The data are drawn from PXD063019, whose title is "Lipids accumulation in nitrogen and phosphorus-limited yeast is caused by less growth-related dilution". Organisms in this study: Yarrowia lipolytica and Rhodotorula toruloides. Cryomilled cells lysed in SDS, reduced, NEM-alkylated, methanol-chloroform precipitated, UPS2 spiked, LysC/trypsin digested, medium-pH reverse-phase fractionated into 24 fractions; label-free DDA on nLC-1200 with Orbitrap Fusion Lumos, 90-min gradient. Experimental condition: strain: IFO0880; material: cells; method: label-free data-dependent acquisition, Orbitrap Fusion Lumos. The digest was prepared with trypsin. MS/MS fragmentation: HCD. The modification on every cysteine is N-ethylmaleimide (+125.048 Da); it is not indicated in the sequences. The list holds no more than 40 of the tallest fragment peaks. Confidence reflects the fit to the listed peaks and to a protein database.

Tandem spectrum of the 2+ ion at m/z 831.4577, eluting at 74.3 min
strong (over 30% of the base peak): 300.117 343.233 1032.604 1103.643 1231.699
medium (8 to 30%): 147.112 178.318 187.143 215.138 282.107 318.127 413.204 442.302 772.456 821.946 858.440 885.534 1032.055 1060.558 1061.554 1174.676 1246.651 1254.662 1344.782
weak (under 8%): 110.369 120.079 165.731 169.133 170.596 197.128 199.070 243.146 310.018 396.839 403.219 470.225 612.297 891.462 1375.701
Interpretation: ESTIGAAFLTQTVPVK
Match confidence: 99%
Not ruled out: -
PTMs: none; Molecular formula: C75H124N18O24; Monoisotopic mass: 1660.9036 Da; Matched intensity: 73%
Peak identities: y12 at 1231.699, y10 at 1103.643, y9 at 1032.604, y3 at 343.233, b3-H2O at 300.117, y7 at 772.456, y11 at 1174.676, y8 at 885.534, internal TI-CO at 187.143, b3 at 318.127, internal TI at 215.138, y1 at 147.112, y4 at 442.302, y13 at 1344.782, b4-H2O at 413.204, b5-H2O at 470.225, internal VP at 197.128, internal VP-CO at 169.133, imm. F at 120.079, b2-H2O at 199.070, b7-H2O at 612.297